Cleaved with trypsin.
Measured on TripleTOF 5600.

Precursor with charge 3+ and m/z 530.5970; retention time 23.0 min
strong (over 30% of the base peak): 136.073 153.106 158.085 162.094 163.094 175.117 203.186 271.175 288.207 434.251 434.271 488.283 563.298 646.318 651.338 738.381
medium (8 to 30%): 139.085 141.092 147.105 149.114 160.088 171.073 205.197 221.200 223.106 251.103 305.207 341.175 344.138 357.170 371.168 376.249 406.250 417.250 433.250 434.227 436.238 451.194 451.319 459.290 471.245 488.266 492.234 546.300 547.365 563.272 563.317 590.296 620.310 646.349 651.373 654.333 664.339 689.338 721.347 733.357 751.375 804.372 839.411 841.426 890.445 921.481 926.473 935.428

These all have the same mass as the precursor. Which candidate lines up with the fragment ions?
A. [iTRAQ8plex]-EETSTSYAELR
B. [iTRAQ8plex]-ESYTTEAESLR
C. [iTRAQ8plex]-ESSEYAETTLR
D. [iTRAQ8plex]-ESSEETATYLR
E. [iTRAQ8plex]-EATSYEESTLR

Best fit: A
A count of matched b and y ions gives 12 for A, 3 for B, 3 for C, 3 for D and 3 for E.

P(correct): 99%
What each peak is:
y1: 175.117
y2: 288.207
y3: 417.250
y4: 488.283
y5: 651.338
y6: 738.381
y7: 839.411
y8: 926.473
b1: 434.251
b2: 563.298
b3: 664.339
b4: 751.375
y2-NH3: 271.175
y6-NH3: 721.347
b4-H2O: 733.357